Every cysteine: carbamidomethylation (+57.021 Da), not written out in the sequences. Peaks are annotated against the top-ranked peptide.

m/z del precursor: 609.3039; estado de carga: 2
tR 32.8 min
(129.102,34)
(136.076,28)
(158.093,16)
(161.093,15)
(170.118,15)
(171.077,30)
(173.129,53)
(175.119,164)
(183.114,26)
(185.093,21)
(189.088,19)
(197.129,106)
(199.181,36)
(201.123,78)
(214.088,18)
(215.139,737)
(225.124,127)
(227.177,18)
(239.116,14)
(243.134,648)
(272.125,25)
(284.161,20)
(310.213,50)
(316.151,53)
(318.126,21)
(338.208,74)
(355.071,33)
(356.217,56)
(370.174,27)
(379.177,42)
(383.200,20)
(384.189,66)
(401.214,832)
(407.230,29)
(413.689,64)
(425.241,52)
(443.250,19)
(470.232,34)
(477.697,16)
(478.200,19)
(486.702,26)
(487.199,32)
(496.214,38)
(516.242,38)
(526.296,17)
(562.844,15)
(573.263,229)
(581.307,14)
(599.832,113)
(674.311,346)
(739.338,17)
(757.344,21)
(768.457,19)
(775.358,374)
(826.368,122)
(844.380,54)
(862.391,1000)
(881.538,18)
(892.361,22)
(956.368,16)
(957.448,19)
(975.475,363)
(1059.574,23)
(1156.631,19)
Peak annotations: 175.119 -> y1 | 401.214 -> y3 | 516.242 -> y4 | 573.263 -> y5 | 674.311 -> y6 | 775.358 -> y7 | 862.391 -> y8 | 975.475 -> y9 | 243.134 -> b2 | 356.217 -> b3 | 443.250 -> b4 | 158.093 -> y1-NH3 | 383.200 -> y3-H2O | 384.189 -> y3-NH3 | 757.344 -> y7-H2O | 379.177 -> y7-H2O++ | 844.380 -> y8-H2O | 225.124 -> b2-H2O | 338.208 -> b3-H2O | 425.241 -> b4-H2O | 215.139 -> a2 | 161.093 -> internal-ST-CO | 171.077 -> internal-ST-H2O | 173.129 -> internal-IS-CO | 183.114 -> internal-IS-H2O | 189.088 -> internal-ST | 199.181 -> internal-LI-CO | 201.123 -> internal-IS | 227.177 -> internal-LI
Best hit: ELISTTGDPER
Posterior probability: 0.99
Mods: none | Formula: C50H84N14O21 | Calculated monoisotopic mass: 1216.5935 Da | Precursor mass error: -0.2 ppm | Intensity explained: 83% | Backbone bonds with an ion: 8 of 10 | Protein match: B30.2/SPRY domain-containing protein (si:ch211-14a17.10, A0A8P4GA14) | Location: 773-783 | Measured neutral mass: 1216.593 Da

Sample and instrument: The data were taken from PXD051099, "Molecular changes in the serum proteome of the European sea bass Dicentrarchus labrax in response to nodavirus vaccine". Derived from Dicentrarchus labrax. Conditions of this sample: material: blood serum. Enzyme: trypsin. Recorded on Orbitrap Exploris 480.